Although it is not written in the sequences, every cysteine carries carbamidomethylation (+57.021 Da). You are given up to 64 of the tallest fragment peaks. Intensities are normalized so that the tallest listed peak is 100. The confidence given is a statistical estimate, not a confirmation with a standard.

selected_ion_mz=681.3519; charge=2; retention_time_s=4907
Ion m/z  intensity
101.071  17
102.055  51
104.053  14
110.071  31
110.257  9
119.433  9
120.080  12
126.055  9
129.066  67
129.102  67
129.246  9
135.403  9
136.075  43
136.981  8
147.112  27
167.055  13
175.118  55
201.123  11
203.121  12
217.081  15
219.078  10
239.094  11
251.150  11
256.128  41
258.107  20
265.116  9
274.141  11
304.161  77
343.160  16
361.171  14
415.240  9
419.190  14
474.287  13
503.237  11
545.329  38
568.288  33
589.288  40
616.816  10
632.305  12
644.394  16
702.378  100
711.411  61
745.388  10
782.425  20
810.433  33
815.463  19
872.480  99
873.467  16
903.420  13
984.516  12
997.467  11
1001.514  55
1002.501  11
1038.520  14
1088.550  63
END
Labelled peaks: 175.12 -> y1 +R; 304.16 -> y2 +E; 419.19 -> y3 +D; 589.29 -> y5 +AV; 702.38 -> y6 +L; 815.46 -> y7 +I; 872.48 -> y8 +G; 1001.51 -> y9 +E; 1088.55 -> y10 +S; 274.14 -> b3 +SSV; 361.17 -> b4 +S; 984.52 -> y9-NH3; 256.13 -> b3-H2O; 343.16 -> b4-H2O; 217.08 -> int SE; 102.06 -> imm. E
Assignment: SSVSEGILAVDER - 99%
Molecular formula: C56H96N16O23; Calculated mass: 1360.6834 Da; Bond coverage: 9 of 12; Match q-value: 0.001; Source protein: Conserved oligomeric Golgi complex subunit 2 (Cog2, Q921L5); Location: 104-116; Residues whose order the peaks leave open: S1-V3, A9-V10

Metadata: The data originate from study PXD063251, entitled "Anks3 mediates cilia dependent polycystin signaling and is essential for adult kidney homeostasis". Organism(s): Mus musculus. The sample: strain: Pkd1 flox/flox; Pax8rtTA; TetOCre; material: primary kidney cell culture; extract: anti-Anks3 immunoprecipitate, 75 kDa gel band. Proteins were proteolysed with trypsin. Acquisition instrument: Q Exactive Plus.